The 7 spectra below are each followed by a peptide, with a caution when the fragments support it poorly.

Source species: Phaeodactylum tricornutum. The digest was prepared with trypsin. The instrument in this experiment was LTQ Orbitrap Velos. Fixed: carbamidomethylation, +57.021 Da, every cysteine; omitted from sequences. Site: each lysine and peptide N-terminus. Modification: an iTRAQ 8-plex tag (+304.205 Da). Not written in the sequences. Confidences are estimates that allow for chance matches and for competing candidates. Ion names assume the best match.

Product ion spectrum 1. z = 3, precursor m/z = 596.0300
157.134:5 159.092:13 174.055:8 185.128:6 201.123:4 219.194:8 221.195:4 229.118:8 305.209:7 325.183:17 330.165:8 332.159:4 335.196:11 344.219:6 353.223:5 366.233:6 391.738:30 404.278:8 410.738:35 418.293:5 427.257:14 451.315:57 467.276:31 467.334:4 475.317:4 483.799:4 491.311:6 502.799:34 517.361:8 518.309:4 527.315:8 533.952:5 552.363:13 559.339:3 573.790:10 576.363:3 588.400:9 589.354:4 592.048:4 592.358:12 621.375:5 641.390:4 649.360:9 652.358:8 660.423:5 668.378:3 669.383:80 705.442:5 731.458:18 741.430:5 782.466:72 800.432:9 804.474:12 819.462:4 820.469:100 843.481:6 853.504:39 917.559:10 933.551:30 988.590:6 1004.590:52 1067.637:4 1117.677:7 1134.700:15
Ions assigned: y1+ at 451.315 | y2+ at 552.363 | y5+ at 843.481 | y7++ at 527.315 | b1+ at 418.293 | b3+ at 660.423 | b4+ at 731.458 | y7-H2O++ at 518.309 | b8-H2O+ at 1067.637 | p-H2O+++ at 589.354 | intact tag at 305.209
Proposed sequence: LLEAPLGSFTK selected as M+2
Estimated confidence: medium

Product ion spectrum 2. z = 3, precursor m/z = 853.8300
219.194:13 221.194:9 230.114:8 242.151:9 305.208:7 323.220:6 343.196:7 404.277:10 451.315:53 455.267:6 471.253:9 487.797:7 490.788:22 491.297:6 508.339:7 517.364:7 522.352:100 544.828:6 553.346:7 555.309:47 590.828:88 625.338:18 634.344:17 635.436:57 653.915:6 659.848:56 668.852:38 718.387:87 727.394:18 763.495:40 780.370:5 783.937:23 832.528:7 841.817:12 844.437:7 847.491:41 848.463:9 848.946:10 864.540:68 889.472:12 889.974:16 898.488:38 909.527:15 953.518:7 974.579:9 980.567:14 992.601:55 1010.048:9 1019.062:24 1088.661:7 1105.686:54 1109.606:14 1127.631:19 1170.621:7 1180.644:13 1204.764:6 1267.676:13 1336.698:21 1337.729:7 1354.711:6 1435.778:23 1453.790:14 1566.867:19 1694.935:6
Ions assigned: y1+ at 451.315 | y2+ at 522.352 | y3+ at 635.436 | y4+ at 763.495 | y5+ at 864.540 | y6+ at 992.601 | y7+ at 1105.686 | y7++ at 553.346 | y8+ at 1204.764 | b1+ at 404.277 | b2+ at 517.364 | b6+ at 909.527 | b7+ at 980.567 | b8+ at 1109.606 | b9+ at 1180.644 | b10+ at 1267.676 | b11+ at 1354.711 | b12+ at 1453.790 | b13+ at 1566.867 | b14+ at 1694.935 | y6-H2O+ at 974.579 | y6-H2O++ at 487.797 | y7-NH3+ at 1088.661 | y7-NH3++ at 544.828 | b11-H2O+ at 1336.698 | b12-H2O+ at 1435.778 | p-H2O+++ at 847.491 | int(QT) at 230.114 | int(LQ) at 242.151 | int(LQT) at 343.196 | int(LQTQ) at 471.253
Proposed sequence: VLYASAAEASSVLQTQIAK selected as M+1
Estimated confidence: high

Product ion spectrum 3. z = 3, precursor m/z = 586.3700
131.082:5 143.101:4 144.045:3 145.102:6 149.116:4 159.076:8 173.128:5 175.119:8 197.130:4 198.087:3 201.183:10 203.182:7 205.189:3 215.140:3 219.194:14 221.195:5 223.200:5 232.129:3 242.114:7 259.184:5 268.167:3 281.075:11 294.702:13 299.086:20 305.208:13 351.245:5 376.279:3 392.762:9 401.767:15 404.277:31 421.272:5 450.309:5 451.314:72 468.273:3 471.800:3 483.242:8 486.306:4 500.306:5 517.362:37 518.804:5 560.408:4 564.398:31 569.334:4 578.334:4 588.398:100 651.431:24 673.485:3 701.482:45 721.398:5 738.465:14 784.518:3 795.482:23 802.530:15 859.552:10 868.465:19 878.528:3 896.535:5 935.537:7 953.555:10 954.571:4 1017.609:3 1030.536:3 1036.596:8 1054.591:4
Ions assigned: y1+ at 451.314 | y2+ at 564.398 | y3+ at 651.431 | y4+ at 738.465 | y5+ at 795.482 | y6+ at 896.535 | y7+ at 953.555 | y8+ at 1054.591 | b1+ at 404.277 | b2+ at 517.362 | b3+ at 588.398 | b4+ at 701.482 | b5+ at 802.530 | b6+ at 859.552 | b8+ at 1017.609 | y6-H2O+ at 878.528 | y7-H2O+ at 935.537 | y7-H2O++ at 468.273 | y8-H2O+ at 1036.596 | y8-H2O++ at 518.804 | b5-H2O+ at 784.518 | a1+ at 376.279 | a3+ at 560.408 | a4+ at 673.485 | int(TG-CO) at 131.082 | int(TG) at 159.076 | intact tag at 305.208
Proposed sequence: VLAITGTGSSLK selected as M+2
Estimated confidence: high

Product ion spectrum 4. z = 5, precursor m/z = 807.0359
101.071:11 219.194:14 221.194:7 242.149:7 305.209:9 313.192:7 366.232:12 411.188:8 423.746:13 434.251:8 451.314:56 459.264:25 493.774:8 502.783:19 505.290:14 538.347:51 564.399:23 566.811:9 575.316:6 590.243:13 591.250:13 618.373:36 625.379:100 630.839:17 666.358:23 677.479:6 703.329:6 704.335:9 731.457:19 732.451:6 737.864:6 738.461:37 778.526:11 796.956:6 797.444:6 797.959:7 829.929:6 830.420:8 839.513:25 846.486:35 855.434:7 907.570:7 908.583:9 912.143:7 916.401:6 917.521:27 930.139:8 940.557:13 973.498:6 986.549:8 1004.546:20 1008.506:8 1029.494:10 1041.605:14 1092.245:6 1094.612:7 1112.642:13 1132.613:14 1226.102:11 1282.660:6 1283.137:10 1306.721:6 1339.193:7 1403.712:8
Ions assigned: y1+ at 451.314 | y2+ at 538.347 | y3+ at 625.379 | y3++ at 313.192 | y4+ at 738.461 | y5+ at 839.513 | y6+ at 940.557 | y7+ at 1041.605 | y8+ at 1112.642 | b1+ at 434.251 | b2+ at 505.290 | b3+ at 618.373 | b4+ at 731.457 | b5+ at 846.486 | b6+ at 917.521 | b7+ at 1004.546 | b8+ at 1132.613 | b19++ at 1226.102 | b21++ at 1339.193 | b7-H2O+ at 986.549 | int(QL) at 242.149 | immonium Q at 101.071 | intact tag at 305.209
Proposed sequence: Q[+0.9840]ALLDASQQATDEDVFREQLLQIATTTLSSK selected as M+1
Estimated confidence: fairly high

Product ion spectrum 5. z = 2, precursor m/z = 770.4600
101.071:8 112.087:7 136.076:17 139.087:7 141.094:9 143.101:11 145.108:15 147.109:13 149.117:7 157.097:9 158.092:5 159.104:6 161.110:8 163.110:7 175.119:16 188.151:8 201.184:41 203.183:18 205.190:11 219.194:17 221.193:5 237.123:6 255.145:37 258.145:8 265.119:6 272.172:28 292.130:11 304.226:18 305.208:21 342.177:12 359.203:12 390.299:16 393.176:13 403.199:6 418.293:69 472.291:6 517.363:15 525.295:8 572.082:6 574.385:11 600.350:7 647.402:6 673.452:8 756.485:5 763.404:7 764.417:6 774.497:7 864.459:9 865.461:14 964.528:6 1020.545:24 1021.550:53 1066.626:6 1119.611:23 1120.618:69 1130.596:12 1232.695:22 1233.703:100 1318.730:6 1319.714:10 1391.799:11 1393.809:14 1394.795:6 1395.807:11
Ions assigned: y1+ at 175.119 | y2+ at 272.172 | y3+ at 359.203 | y4+ at 472.291 | y5+ at 600.350 | y6+ at 763.404 | y7+ at 864.459 | y9+ at 1020.545 | y10+ at 1119.611 | b1+ at 418.293 | b2+ at 517.363 | b3+ at 574.385 | b4+ at 673.452 | b5+ at 774.497 | y1-NH3+ at 158.092 | y2-NH3+ at 255.145 | y3-NH3+ at 342.177 | b5-H2O+ at 756.485 | a1+ at 390.299 | int(GVT) at 258.145 | int(TYQ) at 393.176 | immonium Q at 101.071 | immonium R-NH3 at 112.087 | immonium Y at 136.076 | y7+ isotope at 865.461 | y9+ isotope at 1021.550 | y10+ isotope at 1120.618
Proposed sequence: LVGVTYQISPR selected as M+3
Estimated confidence: high

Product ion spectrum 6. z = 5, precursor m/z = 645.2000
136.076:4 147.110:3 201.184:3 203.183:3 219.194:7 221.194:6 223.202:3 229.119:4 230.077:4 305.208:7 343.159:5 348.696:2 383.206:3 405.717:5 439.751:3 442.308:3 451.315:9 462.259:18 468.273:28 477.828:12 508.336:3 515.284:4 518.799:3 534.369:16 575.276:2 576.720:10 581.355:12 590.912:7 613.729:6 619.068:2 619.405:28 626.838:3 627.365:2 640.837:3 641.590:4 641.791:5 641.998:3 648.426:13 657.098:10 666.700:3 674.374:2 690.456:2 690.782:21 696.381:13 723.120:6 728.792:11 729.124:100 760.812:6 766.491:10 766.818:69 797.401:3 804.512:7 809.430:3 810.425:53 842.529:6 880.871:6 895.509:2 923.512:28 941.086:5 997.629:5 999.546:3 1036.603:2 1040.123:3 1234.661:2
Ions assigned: y1+ at 451.315 | y2++ at 442.308 | y3++ at 477.828 | y4++ at 534.369 | y5++ at 590.912 | y6++ at 648.426 | y7+++ at 576.720 | y8+++ at 619.405 | y9+++ at 657.098 | y10+++ at 690.782 | y11+++ at 729.124 | y12+++ at 766.818 | y13+++ at 804.512 | y14+++ at 842.529 | y15+++ at 880.871 | b1+ at 468.273 | b2+ at 581.355 | b3+ at 696.381 | b4+ at 810.425 | b5+ at 923.512 | b8-H2O+ at 1234.661 | a5+ at 895.509 | p-NH3^5 at 641.590 | int(ID) at 229.119 | int(DN) at 230.077 | int(IDN) at 343.159 | immonium Y at 136.076 | intact tag at 305.208 | p-NH3^5 isotope at 641.791
Proposed sequence: YIDNLLDTIQKDLLAKK selected as M+1
Estimated confidence: fairly high

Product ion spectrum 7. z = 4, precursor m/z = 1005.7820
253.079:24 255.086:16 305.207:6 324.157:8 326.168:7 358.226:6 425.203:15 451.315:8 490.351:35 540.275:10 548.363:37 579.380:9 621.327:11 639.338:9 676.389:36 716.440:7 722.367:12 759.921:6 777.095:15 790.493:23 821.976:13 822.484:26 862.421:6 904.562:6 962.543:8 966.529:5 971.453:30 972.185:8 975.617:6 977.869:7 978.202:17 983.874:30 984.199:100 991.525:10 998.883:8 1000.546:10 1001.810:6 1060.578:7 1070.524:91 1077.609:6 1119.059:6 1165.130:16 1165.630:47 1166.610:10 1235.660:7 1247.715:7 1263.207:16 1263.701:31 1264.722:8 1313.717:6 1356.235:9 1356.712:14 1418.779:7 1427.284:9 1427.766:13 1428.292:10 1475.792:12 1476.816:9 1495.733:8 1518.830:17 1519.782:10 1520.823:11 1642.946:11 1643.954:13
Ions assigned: y1+ at 451.315 | y3+ at 579.380 | y4+ at 716.440 | y7+ at 1077.609 | y9+ at 1247.715 | y19++ at 1165.130 | y19+++ at 777.095 | y21++ at 1263.207 | y22++ at 1313.717 | y25+++ at 983.874 | b6+ at 971.453 | b7+ at 1070.524 | y7-NH3+ at 1060.578 | y16-H2O++ at 1000.546 | int(PPE) at 324.157 | int(PPET) at 425.203 | int(PPETPV) at 621.327 | y19++ isotope at 1165.630 | y21++ isotope at 1263.701
Proposed sequence: SSTFEDVPPETPVPLTVDEIQSVVADFVHGAK selected as M+1
Estimated confidence: medium
Also possible: SSTFEDVPPETPVPLTVDEIQ[+0.9840]SVVADFVHGAK, very low